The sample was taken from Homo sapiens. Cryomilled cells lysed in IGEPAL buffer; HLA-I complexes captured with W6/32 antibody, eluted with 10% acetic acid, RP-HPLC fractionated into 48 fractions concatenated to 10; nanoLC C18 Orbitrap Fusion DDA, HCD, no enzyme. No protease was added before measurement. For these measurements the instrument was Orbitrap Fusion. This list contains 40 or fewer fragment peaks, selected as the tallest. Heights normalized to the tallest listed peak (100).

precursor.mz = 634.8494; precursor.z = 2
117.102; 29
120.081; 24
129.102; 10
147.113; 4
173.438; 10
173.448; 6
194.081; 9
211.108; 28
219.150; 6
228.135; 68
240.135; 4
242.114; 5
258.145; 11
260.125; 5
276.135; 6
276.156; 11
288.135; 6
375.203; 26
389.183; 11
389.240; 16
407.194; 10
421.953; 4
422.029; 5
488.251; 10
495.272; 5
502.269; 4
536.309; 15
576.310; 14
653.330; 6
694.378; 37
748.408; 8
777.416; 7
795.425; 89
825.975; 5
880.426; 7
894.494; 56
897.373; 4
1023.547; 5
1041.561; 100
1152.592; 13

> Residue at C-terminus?
Lysine, written K.

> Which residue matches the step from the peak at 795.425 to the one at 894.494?
The gap comes to 99.069. The residue that fits is valine (V), residue mass 99.068.

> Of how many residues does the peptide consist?
Residue count: 11.

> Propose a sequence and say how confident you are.
VQFVTGTFIEK - 99%

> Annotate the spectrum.
147.113 [y1]; 276.156 [y2]; 389.240 [y3]; 536.309 [y4]; 694.378 [y6]; 795.425 [y7]; 894.494 [y8]; 1041.561 [y9]; 228.135 [b2]; 375.203 [b3]; 129.102 [y1-H2O]; 258.145 [y2-H2O]; 777.416 [y7-H2O]; 1023.547 [y9-H2O]; 1152.592 [y10-NH3]; 576.310 [y10-H2O(2+)]; 211.108 [b2-NH3]; 242.114 [internal-TGT-H2O]; 260.125 [internal-TGT]; 276.135 [internal-QF]; 407.194 [internal-TGTF]; 120.081 [immonium F]

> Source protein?
Ras-related protein Rap-2a (RAP2A, P10114), residues 21 to 31 (shared; other genes: 1).

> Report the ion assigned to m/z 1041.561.
The peak at m/z 1041.561 is y9: the last 9 residues (FVTGTFIEK), charge 1+.